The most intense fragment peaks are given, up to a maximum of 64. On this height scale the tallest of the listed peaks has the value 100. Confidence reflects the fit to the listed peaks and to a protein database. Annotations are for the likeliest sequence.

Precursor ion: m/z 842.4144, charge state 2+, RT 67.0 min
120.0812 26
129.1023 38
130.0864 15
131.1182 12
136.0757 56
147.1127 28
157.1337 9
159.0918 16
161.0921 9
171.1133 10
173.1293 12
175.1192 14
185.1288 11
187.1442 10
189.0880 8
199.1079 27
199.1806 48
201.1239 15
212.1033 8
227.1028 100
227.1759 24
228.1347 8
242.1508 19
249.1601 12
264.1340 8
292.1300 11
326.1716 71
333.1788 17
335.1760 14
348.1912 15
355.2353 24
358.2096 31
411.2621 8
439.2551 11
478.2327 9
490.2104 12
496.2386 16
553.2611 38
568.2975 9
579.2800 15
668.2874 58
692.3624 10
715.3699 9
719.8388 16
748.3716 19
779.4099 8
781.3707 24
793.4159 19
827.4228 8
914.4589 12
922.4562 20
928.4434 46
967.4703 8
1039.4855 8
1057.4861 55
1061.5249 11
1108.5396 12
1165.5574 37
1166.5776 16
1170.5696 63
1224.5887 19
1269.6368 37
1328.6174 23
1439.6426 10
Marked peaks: 147.1127 -> y1 +K | 333.1788 -> y3 +GE | 496.2386 -> y4 +Y | 553.2611 -> y5 +G | 668.2874 -> y6 +N[Deamidated] | 781.3707 -> y7 +L | 928.4434 -> y8 +F | 1057.4861 -> y9 +E | 1170.5696 -> y10 +L | 1269.6368 -> y11 +V | 748.3716 -> y13^2 +PE | 189.0880 -> b2 +TS | 129.1023 -> y1-H2O | 130.0864 -> y1-NH3 | 478.2327 -> y4-H2O | 1039.4855 -> y9-H2O | 161.0921 -> a2 | 326.1716 -> int. PEV | 439.2551 -> int. PEVL | 568.2975 -> int. PEVLE | 715.3699 -> int. PEVLEF | 120.0812 -> immonium F | 136.0757 -> immonium Y
Interpretation: TSPEVLEFLN[Deamidated]GYGEK - 99%
PTMs: deamidation on N10 | Molecular formula: C76H114N16O27 | Calculated mass: 1682.8039 Da | Mass error: +6.1 ppm | Matched intensity: 48% | Order not shown by the fragments: T1-S2, P3-E4, G13-E14

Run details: Sample from Maribacter sp. MAR_2009_72. Recorded for this sample: strain: MAR_2009_72 (DSM 29384); material: cells; medium: HaHa_100V with 0.3 g/L casamino acids; treatment: galactose; dose: 2 g/L; time: harvest at OD600 0.25. Protease for the digest: trypsin. For these measurements the instrument was Q Exactive HF and fragmentation was done by HCD.